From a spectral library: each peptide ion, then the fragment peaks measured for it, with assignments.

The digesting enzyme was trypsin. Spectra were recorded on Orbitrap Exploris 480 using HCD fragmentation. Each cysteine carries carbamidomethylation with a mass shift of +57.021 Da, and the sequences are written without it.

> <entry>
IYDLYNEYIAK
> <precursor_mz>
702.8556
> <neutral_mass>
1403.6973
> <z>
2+
MZ | rel_int | Ion
---: | ---: | ---:
136.076 | 1000 | imm Y
249.160 | 819 | a2
1128.556 | 489 | y9
392.181 | 479 | b3
900.446 | 285 | y7
407.156 | 224 | internal YNE
277.155 | 208 | b2
737.382 | 206 | y6
1291.620 | 180 | y10
1013.531 | 151 | y8
494.298 | 142 | y4
635.270 | 140 | 
218.150 | 135 | y2
798.327 | 109 | 
331.235 | 104 | y3
147.113 | 103 | y1
279.097 | 98 | internal YD
520.237 | 79 | internal LYNE
228.966 | 78 | 
244.094 | 77 | internal NE
623.341 | 71 | y5
781.311 | 63 | 
911.409 | 62 | b7
129.102 | 59 | y1-H2O
570.221 | 57 | internal YNEY
683.304 | 50 | 
201.123 | 50 | y2-NH3
175.120 | 43 | 
229.000 | 41 | 
618.244 | 39 | 
278.114 | 35 | internal YN
506.224 | 34 | internal DLYN
542.222 | 32 | 
525.193 | 31 | 
666.279 | 31 | 
553.198 | 31 | 
130.086 | 30 | y1-NH3
136.090 | 30 | 
229.118 | 30 | internal DL
753.312 | 29 | 
503.212 | 29 | 
510.225 | 28 | 
894.380 | 28 | b7-NH3
390.127 | 26 | 
770.330 | 25 | 
415.236 | 25 | 
763.304 | 24 | 
655.311 | 24 | 
136.062 | 23 | 
125.397 | 23 | 
459.237 | 23 | 
1111.548 | 22 | 
406.202 | 22 | 
754.336 | 22 | 
505.265 | 21 | b4
883.421 | 21 | y7-NH3
391.198 | 20 | internal LYN
961.395 | 20 | 
606.308 | 19 | y5-NH3
668.219 | 19 | 
251.103 | 19 | internal YD-CO
233.094 | 19 | 
373.854 | 18 | 
1263.100 | 18 | 
$$$$
Estimated probability: 99%

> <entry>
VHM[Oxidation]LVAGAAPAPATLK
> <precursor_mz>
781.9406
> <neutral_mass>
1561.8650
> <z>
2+
MZ | rel_int | Ion
---: | ---: | ---:
175.119 | 1000 | 
237.135 | 645 | b2
129.102 | 559 | y1-H2O
764.334 | 497 | 
697.424 | 471 | y7
529.334 | 454 | y5
967.562 | 449 | y11
384.172 | 402 | b3
228.970 | 368 | 
641.361 | 357 | 
772.926 | 341 | p-H2O(2+)
130.097 | 313 | 
497.257 | 312 | b4
128.082 | 302 | 
147.113 | 295 | y1
322.140 | 286 | 
312.155 | 286 | 
437.165 | 273 | 
896.518 | 257 | y10
754.361 | 255 | 
1262.743 | 239 | y14-CH4SO
166.061 | 239 | 
1179.696 | 232 | y13
772.411 | 221 | 
763.399 | 204 | 
136.075 | 199 | 
258.146 | 193 | 
1066.623 | 191 | y12
737.344 | 183 | 
200.139 | 182 | 
241.081 | 182 | 
220.107 | 181 | 
346.208 | 179 | 
320.170 | 165 | b3-CH4SO
866.455 | 156 | b9
209.139 | 153 | a2
968.552 | 152 | 
768.450 | 152 | y8
169.097 | 146 | 
511.250 | 138 | 
583.266 | 137 | 
169.133 | 136 | 
839.499 | 136 | y9
1326.730 | 134 | y14
294.145 | 132 | 
596.324 | 131 | b5
275.172 | 128 | 
667.352 | 126 | b6
786.444 | 125 | 
440.250 | 125 | y10-NH3(2+)
260.196 | 124 | y2
732.405 | 123 | y15(2+)
639.348 | 120 | 
586.249 | 119 | 
1093.573 | 117 | 
736.357 | 116 | 
340.150 | 116 | 
657.355 | 115 | 
568.314 | 113 | 
272.123 | 112 | 
228.133 | 104 | internal VAG
197.128 | 103 | 
201.098 | 102 | 
1221.650 | 100 | 
$$$$
Estimated probability: 99%

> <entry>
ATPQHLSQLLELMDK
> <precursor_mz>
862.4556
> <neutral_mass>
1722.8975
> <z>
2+
MZ | rel_int | Ion
---: | ---: | ---:
776.415 | 1000 | y13(2+)
1076.565 | 893 | y9
226.118 | 758 | internal PQ
262.139 | 731 | y2
1326.710 | 585 | y11
1189.650 | 579 | y10
663.858 | 531 | y11(2+)
147.113 | 520 | y1
129.102 | 512 | y1-H2O
393.180 | 480 | y3
506.264 | 453 | y4
363.176 | 395 | internal PQH
853.953 | 342 | p-H2O(2+) M+1
635.306 | 312 | y5
853.449 | 297 | p-H2O(2+)
130.086 | 287 | y1-NH3
845.426 | 279 | b8-H2O
1046.560 | 253 | 
175.119 | 233 | 
748.394 | 223 | y6
476.264 | 223 | internal PQHL
1218.645 | 212 | b11
251.150 | 212 | internal HL
407.203 | 210 | 
648.347 | 201 | b6
976.522 | 187 | b9
145.097 | 186 | a2
759.396 | 175 | 
198.123 | 171 | internal PQ-CO
243.133 | 168 | internal LE
758.895 | 164 | 
804.436 | 161 | 
535.262 | 159 | b5
917.520 | 157 | 
844.440 | 152 | 
733.382 | 146 | 
173.092 | 145 | b2
630.337 | 142 | b6-H2O
136.076 | 139 | 
798.473 | 136 | 
244.129 | 135 | y2-H2O
719.375 | 134 | y12-NH3(2+)
831.929 | 134 | 
821.449 | 133 | 
1159.645 | 129 | 
223.156 | 129 | internal HL-CO
486.253 | 129 | 
691.355 | 129 | internal PQHLSQ
989.536 | 129 | y8
120.081 | 124 | 
472.318 | 119 | 
684.392 | 119 | 
228.974 | 119 | 
1552.831 | 117 | y13 M+1
827.426 | 117 | 
517.251 | 117 | b5-H2O
523.784 | 117 | 
650.318 | 115 | 
329.184 | 112 | internal LSQ
732.877 | 109 | 
209.091 | 107 | 
356.216 | 104 | internal LLE
1200.628 | 100 | b11-H2O
1551.829 | 99 | y13
$$$$
Estimated probability: 99%

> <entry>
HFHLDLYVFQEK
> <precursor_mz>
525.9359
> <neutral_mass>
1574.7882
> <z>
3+
MZ | rel_int | Ion
---: | ---: | ---:
136.076 | 1000 | imm Y
359.193 | 980 | 
325.656 | 971 | b5(2+)
173.129 | 889 | 
569.330 | 675 | 
120.081 | 607 | imm F
215.139 | 531 | 
650.316 | 521 | b5
404.179 | 439 | b3-H2O
551.282 | 413 | y4
584.380 | 378 | 
201.123 | 375 | 
129.102 | 374 | y1-H2O
197.128 | 357 | 
258.146 | 319 | y2-H2O
147.113 | 289 | y1
851.456 | 282 | 
763.388 | 243 | b6
228.993 | 236 | 
171.149 | 209 | 
853.558 | 208 | 
651.333 | 195 | 
852.379 | 194 | 
285.136 | 193 | b2
225.123 | 188 | 
422.195 | 188 | b3
387.188 | 175 | y3-NH3
697.465 | 173 | 
813.419 | 158 | y6
366.177 | 154 | internal HLD
130.086 | 141 | y1-NH3
235.144 | 138 | 
228.961 | 137 | 
354.168 | 130 | 
240.135 | 129 | 
211.601 | 125 | b3(2+)
128.107 | 124 | 
811.462 | 123 | 
493.198 | 117 | 
243.134 | 114 | 
926.466 | 113 | b7
682.415 | 112 | 
382.200 | 109 | b6(2+)
386.205 | 103 | y3-H2O
276.158 | 103 | y2
197.604 | 103 | 
814.410 | 101 | 
368.199 | 101 | 
177.103 | 92 | 
211.145 | 91 | 
155.119 | 91 | 
175.119 | 89 | 
372.177 | 88 | 
199.145 | 86 | 
636.371 | 86 | 
258.110 | 79 | internal QE
735.394 | 75 | a6
472.276 | 74 | 
513.247 | 74 | internal FHLD
215.103 | 71 | 
165.103 | 70 | 
954.601 | 70 | 
464.230 | 70 | 
199.181 | 69 | 
$$$$
Estimated probability: 99%

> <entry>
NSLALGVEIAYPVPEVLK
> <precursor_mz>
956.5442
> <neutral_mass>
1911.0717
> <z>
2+
MZ | rel_int | Ion
---: | ---: | ---:
136.076 | 1000 | imm Y
1122.586 | 512 | 
227.103 | 408 | 
450.271 | 378 | 
265.118 | 363 | 
284.125 | 357 | 
1278.677 | 329 | 
585.364 | 313 | y5
894.476 | 281 | 
408.139 | 273 | 
993.545 | 244 | 
355.197 | 226 | 
199.108 | 221 | 
129.102 | 217 | y1-H2O
293.113 | 208 | 
303.203 | 191 | 
147.113 | 190 | y1
765.433 | 187 | 
213.087 | 179 | 
383.193 | 175 | 
781.484 | 175 | y7
315.167 | 168 | b3
399.151 | 163 | 
563.358 | 163 | 
1504.769 | 156 | 
120.081 | 141 | 
326.172 | 131 | internal VPE
342.130 | 129 | 
228.972 | 125 | 
752.891 | 122 | 
185.092 | 122 | 
512.233 | 119 | 
202.084 | 119 | b2
1221.658 | 118 | 
694.396 | 114 | 
944.549 | 111 | y8
130.086 | 104 | y1-NH3
498.219 | 104 | 
1408.728 | 103 | 
1366.829 | 100 | 
386.205 | 99 | b4
560.237 | 96 | 
1407.730 | 95 | 
685.399 | 90 | 
627.259 | 85 | 
169.134 | 84 | 
1413.796 | 84 | y13
1414.816 | 83 | 
790.331 | 80 | 
928.521 | 79 | 
229.118 | 78 | 
470.221 | 78 | 
1015.578 | 76 | y9
197.128 | 76 | 
1257.710 | 73 | y11
1104.571 | 72 | 
811.388 | 71 | 
429.197 | 70 | 
611.306 | 69 | 
300.156 | 67 | 
926.415 | 65 | 
428.264 | 65 | 
612.772 | 62 | 
324.119 | 62 | 
$$$$
Estimated probability: 99%

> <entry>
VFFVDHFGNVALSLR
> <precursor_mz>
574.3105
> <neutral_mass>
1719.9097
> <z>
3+
MZ | rel_int | Ion
---: | ---: | ---:
120.081 | 1000 | imm F
219.149 | 686 | a2
829.490 | 426 | y8
976.558 | 401 | y9
559.356 | 237 | y5
737.894 | 228 | y13(2+)
247.144 | 203 | b2
557.311 | 190 | y10(2+)
488.318 | 137 | y4
253.093 | 128 | internal DH
175.119 | 114 | y1
375.235 | 113 | y3
1228.645 | 107 | y11
614.827 | 104 | y11(2+)
499.230 | 101 | internal FVDH
811.428 | 87 | y14(2+)
471.231 | 83 | 
225.098 | 77 | internal DH-CO
228.981 | 76 | 
618.304 | 75 | 
267.148 | 69 | internal FF-CO
1113.609 | 67 | y10
664.360 | 66 | y12(2+)
646.298 | 63 | 
352.162 | 62 | internal VDH
658.431 | 59 | y6
295.145 | 59 | internal FF
1063.500 | 58 | b9
1114.629 | 52 | 
817.356 | 48 | 
285.136 | 43 | internal HF
400.162 | 42 | internal DHF
772.468 | 42 | y7
728.891 | 36 | y13-H2O(2+)
670.297 | 36 | 
655.855 | 32 | 
257.140 | 28 | internal HF-CO
606.319 | 28 | y11-H2O(2+) M+1
1327.717 | 25 | y12
212.119 | 24 | 
201.123 | 24 | internal LS
358.209 | 23 | y3-NH3
916.430 | 23 | 
173.130 | 22 | internal LS-CO
605.819 | 22 | y11-H2O(2+)
288.204 | 22 | y2
597.811 | 21 | 
271.176 | 21 | y2-NH3
803.415 | 21 | 
959.548 | 20 | 
380.157 | 20 | 
236.065 | 18 | 
334.150 | 17 | 
964.432 | 17 | 
247.175 | 17 | 
120.072 | 17 | 
738.053 | 17 | 
793.375 | 17 | 
655.358 | 16 | y12-H2O(2+)
332.163 | 16 | 
829.287 | 16 | 
720.372 | 16 | 
1035.505 | 15 | a9
669.851 | 15 | 
$$$$
Estimated probability: 99%